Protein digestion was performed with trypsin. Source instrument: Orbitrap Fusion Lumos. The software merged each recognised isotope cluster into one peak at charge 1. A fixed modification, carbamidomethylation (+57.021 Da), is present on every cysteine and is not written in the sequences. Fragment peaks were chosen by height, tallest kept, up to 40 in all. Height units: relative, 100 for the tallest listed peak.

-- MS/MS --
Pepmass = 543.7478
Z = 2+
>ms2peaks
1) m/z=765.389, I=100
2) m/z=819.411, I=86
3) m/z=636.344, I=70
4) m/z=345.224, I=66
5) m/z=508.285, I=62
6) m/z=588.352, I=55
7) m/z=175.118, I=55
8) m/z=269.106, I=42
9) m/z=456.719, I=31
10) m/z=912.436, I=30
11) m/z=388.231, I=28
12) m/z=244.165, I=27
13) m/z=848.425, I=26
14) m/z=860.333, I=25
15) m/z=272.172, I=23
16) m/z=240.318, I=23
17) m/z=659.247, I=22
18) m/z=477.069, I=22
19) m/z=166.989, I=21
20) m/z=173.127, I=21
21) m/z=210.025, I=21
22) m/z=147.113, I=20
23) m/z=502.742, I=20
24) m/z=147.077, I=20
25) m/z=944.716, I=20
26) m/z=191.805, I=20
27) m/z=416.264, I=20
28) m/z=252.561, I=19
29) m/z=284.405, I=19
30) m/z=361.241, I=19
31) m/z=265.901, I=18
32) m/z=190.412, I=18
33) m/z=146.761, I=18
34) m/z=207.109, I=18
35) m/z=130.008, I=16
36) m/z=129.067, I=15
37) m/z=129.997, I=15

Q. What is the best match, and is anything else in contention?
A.
#1 SSM(ox)EQYGIR, 0.99

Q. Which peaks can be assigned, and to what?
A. y6 = 765.389; y5 = 636.344; y3 = 345.224; y4 = 508.285; y1 = 175.118; y7++ = 456.719; y7-CH4SO = 848.425; a2 = 147.077

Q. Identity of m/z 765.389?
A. The ion y6 gives the peak at m/z 765.389; it corresponds to the last 6 residues (EQYGIR), charge 1+.

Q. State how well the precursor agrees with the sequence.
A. The calculated m/z equals 543.7479; accordingly, the error equals -0.1 ppm.